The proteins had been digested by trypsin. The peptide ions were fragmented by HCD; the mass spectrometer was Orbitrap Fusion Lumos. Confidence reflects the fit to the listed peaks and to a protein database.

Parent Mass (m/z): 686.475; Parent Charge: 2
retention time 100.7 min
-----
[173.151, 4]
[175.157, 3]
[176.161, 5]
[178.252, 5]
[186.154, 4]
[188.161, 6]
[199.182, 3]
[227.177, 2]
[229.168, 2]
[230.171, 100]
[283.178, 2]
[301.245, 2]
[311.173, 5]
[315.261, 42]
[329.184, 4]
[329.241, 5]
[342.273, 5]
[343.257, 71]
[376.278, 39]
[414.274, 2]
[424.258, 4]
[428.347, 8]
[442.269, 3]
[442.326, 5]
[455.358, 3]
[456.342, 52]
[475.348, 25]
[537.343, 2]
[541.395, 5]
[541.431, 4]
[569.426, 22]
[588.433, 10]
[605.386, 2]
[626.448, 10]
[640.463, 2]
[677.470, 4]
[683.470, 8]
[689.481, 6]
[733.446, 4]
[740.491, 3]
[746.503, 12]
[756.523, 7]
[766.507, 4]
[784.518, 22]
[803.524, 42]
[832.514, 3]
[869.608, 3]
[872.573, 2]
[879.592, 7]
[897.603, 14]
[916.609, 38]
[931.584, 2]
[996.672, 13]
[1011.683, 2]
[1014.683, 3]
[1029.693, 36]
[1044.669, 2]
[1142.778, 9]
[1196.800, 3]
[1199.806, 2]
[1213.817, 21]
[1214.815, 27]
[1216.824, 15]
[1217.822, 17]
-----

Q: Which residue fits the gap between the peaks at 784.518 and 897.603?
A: The match is leucine or isoleucine (L/I): gap 113.085, residue mass 113.084.

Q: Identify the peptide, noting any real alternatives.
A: [TMT6plex]-IILGGTIVK[TMT6plex]
Assignment confidence: confident, 99%

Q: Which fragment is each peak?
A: 376.278 y(1)+, 475.348 y(2)+, 588.433 y(3)+, 689.481 y(4)+, 746.503 y(5)+, 803.524 y(6)+, 916.609 y(7)+, 1029.693 y(8)+, 343.257 b(1)+, 456.342 b(2)+, 569.426 b(3)+, 626.448 b(4)+, 683.470 b(5)+, 784.518 b(6)+, 897.603 b(7)+, 996.672 b(8)+, 1011.683 y(8)-H2O+, 766.507 b(6)-H2O+, 879.592 b(7)-H2O+, 315.261 a(1)+, 428.347 a(2)+, 541.431 a(3)+, 756.523 a(6)+, 869.608 a(7)+, 677.470 precursor-H2O++, 199.182 int IL-CO, 227.177 int IL, 329.184 int LGGT, 230.171 tag ion
Probably co-isolated: [TMT6plex]-VIVVGAAASK[TMT6plex], charge 2, m/z 686.96; its peaks: 442.326 b(2)+, 541.395 b(3)+, 605.386 y(4)+, 640.463 b(4)+, 733.446 y(6)+, 832.514 y(7)+, 931.584 y(8)+, 1044.669 y(9)+